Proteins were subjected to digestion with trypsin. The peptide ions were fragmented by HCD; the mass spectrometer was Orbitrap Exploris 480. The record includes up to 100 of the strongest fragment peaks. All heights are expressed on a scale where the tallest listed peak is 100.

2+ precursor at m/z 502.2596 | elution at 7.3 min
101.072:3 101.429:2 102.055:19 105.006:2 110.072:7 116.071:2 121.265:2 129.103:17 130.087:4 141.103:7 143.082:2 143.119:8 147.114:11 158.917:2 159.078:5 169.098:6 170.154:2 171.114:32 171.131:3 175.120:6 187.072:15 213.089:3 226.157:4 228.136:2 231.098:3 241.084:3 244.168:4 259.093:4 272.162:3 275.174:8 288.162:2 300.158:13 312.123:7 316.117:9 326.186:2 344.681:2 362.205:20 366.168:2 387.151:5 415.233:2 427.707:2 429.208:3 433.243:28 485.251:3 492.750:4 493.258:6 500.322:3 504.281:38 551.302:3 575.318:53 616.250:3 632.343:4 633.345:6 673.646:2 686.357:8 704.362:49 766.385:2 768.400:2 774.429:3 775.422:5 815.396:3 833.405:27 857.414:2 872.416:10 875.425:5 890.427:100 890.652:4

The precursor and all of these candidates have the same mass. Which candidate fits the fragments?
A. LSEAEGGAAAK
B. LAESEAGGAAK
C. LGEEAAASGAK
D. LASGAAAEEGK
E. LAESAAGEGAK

LGEEAAASGAK, option C. The b and y ions that match come to 3 for A, 3 for B, 12 for C, 4 for D and 4 for E.

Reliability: 99%
Matched peaks: 102.055 E immonium; 129.103 y1-H2O; 130.087 y1-NH3; 143.082 AA internal; 143.119 a2; 147.114 y1; 159.078 AS internal; 171.114 b2; 187.072 GE internal; 231.098 EE-CO internal; 241.084 EE-H2O internal; 259.093 EE internal; 272.162 a3; 275.174 y3; 288.162 y7 2+; 300.158 b3; 316.117 GEE internal; 362.205 y4; 387.151 GEEA internal; 415.233 y5-H2O; 433.243 y5; 493.258 prec-H2O 2+; 504.281 y6; 575.318 y7; 686.357 y8-H2O; 704.362 y8; 815.396 y9-H2O; 833.405 y9; 872.416 y10-H2O; 890.427 y10